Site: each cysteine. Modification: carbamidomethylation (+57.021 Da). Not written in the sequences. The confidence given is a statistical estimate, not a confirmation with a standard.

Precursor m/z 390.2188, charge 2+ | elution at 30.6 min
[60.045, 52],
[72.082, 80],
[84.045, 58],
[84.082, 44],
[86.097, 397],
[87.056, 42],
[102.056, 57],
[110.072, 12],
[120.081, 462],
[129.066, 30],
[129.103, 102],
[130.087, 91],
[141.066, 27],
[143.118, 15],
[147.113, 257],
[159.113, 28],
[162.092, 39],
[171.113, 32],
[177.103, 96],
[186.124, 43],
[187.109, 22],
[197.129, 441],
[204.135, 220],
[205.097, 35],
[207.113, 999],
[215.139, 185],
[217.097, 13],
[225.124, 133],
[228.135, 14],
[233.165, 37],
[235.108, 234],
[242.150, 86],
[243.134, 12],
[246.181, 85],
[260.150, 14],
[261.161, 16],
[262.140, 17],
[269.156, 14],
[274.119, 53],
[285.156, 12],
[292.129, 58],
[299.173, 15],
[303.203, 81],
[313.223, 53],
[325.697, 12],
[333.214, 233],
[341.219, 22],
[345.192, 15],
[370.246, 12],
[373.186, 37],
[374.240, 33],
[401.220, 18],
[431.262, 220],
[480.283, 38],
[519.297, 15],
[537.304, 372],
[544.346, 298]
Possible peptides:
* ELGFSVK (confidence 0.99)
Formula: C36H58N8O11
Share of listed intensity explained: 50%
Bonds covered: 6 of 6
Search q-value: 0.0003
Fragment ions: 120.081 [imm F], 86.097 [imm L/I], 537.304 [y5], 147.113 [y1], 333.214 [y3], 215.139 [a2], 225.124 [b2-H2O], 129.103 [y1-H2O], 177.103 [GF-CO internal], 130.087 [y1-NH3], 246.181 [y2], 72.082 [imm V], 292.129 [GFS internal], 84.045 [imm E-H2O], 102.056 [a1], 274.119 [GFS-H2O internal], 60.045 [imm S], 84.082 [imm K-NH3], 480.283 [y4], 205.097 [GF internal], 171.113 [LG internal], 159.113 [SV-CO internal], 187.109 [SV internal], 143.118 [LG-CO internal], 519.297 [y5-H2O], 260.150 [y5-H2O 2+], 269.156 [y5 2+], 325.697 [y6 2+], 243.134 [b2]
Probably mixed in: SFLGAVGK [z=2] - 204.135 [y2], 235.108 [b2], 303.203 [y3], 374.240 [y4], 431.262 [y5], 544.346 [y6]

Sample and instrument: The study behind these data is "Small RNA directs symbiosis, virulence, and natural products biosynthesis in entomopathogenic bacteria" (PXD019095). Sample origin: Photorhabdus laumondii. Proteins were digested with trypsin. Measurements were performed with Q Exactive as the instrument.